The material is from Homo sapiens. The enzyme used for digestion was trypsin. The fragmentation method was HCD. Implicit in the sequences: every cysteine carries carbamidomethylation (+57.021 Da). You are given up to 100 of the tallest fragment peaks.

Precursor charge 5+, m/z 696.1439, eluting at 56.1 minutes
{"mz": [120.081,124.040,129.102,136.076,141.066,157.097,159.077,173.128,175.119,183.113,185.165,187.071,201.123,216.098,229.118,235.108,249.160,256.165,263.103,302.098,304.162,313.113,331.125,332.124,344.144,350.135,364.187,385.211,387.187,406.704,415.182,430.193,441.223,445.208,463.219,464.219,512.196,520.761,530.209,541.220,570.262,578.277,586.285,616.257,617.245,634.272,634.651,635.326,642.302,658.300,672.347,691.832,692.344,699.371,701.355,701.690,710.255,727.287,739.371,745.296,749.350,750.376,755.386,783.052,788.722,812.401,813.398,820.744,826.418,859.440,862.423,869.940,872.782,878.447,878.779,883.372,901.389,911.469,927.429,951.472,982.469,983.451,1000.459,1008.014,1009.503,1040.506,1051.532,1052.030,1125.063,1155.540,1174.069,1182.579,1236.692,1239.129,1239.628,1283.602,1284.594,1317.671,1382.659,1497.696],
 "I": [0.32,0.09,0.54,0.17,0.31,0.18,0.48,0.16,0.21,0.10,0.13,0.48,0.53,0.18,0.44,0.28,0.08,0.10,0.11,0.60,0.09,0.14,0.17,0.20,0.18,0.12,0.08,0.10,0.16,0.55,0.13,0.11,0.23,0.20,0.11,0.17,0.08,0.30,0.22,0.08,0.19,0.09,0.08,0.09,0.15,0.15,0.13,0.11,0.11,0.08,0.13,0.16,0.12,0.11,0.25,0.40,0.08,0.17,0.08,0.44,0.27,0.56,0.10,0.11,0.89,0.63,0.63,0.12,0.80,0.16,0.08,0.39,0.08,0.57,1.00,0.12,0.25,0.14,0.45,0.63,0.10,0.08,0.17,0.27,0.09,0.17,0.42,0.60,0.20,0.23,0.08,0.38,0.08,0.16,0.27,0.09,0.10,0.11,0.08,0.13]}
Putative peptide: GEDLDSQVGVIDFSLYLKDVQDLDGGKEHER
Est. probability: 0.99
Mods: none | Molecular formula: C150H234N40O55 | Matched intensity: 88% | Bonds covered: 28 of 30 | Protein's organism: Homo sapiens | Stretches of unproven order: G1-E2, G26-K27
Identified fragments:
120.081 F immonium
129.102 int. VG-CO
136.076 Y immonium
157.097 int. VG
159.077 a2
173.128 int. SL-CO
175.119 y1
183.113 int. SL-H2O
187.071 b2
201.123 int. SL
216.098 int. SQ
229.118 int. DL
235.108 int. FS
256.165 int. VGV
263.103 int. DF
302.098 b3
304.162 y2
313.113 int. DSQ-H2O
331.125 int. DSQ
332.124 int. DFS-H2O
344.144 int. DLD
350.135 int. DFS
364.187 int. SLY
385.211 int. GVID
387.187 a4
406.704 y7 2+
415.182 b4
430.193 int. DSQV
441.223 y3
463.219 int. IDFS
464.219 y8 2+
512.196 b5-H2O
520.761 y9 2+
530.209 b5
570.262 y4
578.277 y10 2+
617.245 b6
634.651 y16 3+
642.302 y11 2+
672.347 y17 3+
691.832 y12 2+
701.355 y18 3+
701.690 y18 3+ M+1
727.287 b7-H2O
745.296 b7
749.350 y13 2+
750.376 y19 3+
755.386 y6
788.722 y20 3+
812.401 y7
813.398 y14 2+
826.418 y21 3+
859.440 y22 3+
869.940 y15 2+
878.447 y23 3+
878.779 y23 3+ M+1
883.372 b9-H2O
901.389 b9
911.469 y24 3+
927.429 y8
951.472 y16 2+
1000.459 b10
1008.014 y17 2+
1040.506 y9
1051.532 y18 2+
1052.030 y18 2+ M+1
1125.063 y19 2+
1155.540 y10
1174.069 y20-NH3 2+
1182.579 y20 2+
1239.129 y21 2+
1239.628 y21 2+ M+1
1283.602 y11
1382.659 y12
1497.696 y13